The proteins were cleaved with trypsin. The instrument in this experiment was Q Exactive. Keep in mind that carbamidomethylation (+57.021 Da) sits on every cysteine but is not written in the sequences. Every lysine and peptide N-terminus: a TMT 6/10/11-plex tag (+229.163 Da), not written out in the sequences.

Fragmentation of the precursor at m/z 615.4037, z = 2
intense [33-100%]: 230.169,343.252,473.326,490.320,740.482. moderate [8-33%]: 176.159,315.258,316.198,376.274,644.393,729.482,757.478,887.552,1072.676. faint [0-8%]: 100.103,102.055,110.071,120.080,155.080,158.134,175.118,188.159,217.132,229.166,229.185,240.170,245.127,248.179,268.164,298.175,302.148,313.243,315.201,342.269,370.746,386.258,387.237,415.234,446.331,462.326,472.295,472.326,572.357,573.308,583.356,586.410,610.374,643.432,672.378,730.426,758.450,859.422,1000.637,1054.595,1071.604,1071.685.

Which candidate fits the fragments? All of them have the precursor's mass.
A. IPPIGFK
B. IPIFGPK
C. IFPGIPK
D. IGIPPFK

Choice C (IFPGIPK).

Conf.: near certain
Interpreted peaks:
m/z 376.274: y1
m/z 473.326: y2
m/z 586.410: y3
m/z 643.432: y4
m/z 740.482: y5
m/z 370.746: y5++
m/z 887.552: y6
m/z 343.252: b1
m/z 490.320: b2
m/z 644.393: b4
m/z 757.478: b5
m/z 315.258: a1
m/z 462.326: a2
m/z 729.482: a5
m/z 155.080: PG internal
m/z 217.132: FP-CO internal
m/z 245.127: FP internal
m/z 268.164: PGI internal
m/z 302.148: FPG internal
m/z 415.234: FPGI internal
m/z 120.080: immonium F
m/z 230.169: tag ion